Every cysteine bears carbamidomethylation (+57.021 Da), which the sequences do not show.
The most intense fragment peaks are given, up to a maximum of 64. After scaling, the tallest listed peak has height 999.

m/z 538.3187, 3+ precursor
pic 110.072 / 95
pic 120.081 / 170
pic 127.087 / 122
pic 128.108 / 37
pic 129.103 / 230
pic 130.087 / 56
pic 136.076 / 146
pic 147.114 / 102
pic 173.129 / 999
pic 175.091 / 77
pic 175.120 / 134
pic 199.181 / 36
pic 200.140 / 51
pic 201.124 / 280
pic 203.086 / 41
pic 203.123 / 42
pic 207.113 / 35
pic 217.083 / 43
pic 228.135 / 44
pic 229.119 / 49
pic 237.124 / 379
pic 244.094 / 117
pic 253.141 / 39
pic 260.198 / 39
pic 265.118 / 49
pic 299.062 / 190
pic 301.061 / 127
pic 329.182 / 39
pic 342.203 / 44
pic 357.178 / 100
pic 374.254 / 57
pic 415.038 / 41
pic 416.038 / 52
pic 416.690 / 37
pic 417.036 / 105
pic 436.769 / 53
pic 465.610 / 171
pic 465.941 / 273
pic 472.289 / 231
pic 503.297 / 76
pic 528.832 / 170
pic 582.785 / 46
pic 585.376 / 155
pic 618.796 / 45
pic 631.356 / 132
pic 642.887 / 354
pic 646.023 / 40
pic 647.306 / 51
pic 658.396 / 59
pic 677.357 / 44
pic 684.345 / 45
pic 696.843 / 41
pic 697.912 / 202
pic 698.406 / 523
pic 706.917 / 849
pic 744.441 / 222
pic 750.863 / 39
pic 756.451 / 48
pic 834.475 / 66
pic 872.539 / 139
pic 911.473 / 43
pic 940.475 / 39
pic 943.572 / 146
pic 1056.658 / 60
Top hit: TVQDLLAKLQEAKR (0.99)
Molecular formula: C70H125N21O22 | Calculated monoisotopic mass: 1611.9308 Da | Precursor error: +2.1 ppm | Matched intensity: 62% | Protein match: Tuftelin (TUFT1, Q9NNX1) | Organism: Homo sapiens | Residues the ladder does not order: A12-K13
Fragment matches: 175.12 (y1), 374.25 (y3), 503.30 (y4), 631.36 (y5), 744.44 (y6), 872.54 (y7), 436.77 (y7(2+)), 943.57 (y8), 472.29 (y8(2+)), 1056.66 (y9), 528.83 (y9(2+)), 585.38 (y10(2+)), 642.89 (y11(2+)), 706.92 (y12(2+)), 756.45 (y13(2+)), 201.12 (b2), 329.18 (b3), 697.91 (y12-H2O(2+)), 698.41 (y12-NH3(2+)), 173.13 (a2), 200.14 (internal AK), 228.14 (internal VQ), 229.12 (internal DL), 244.09 (internal QD), 342.20 (internal DLL), 357.18 (internal QDL)

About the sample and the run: The sample was prepared from Homo sapiens. Digested with trypsin. The spectra were recorded with HCD fragmentation.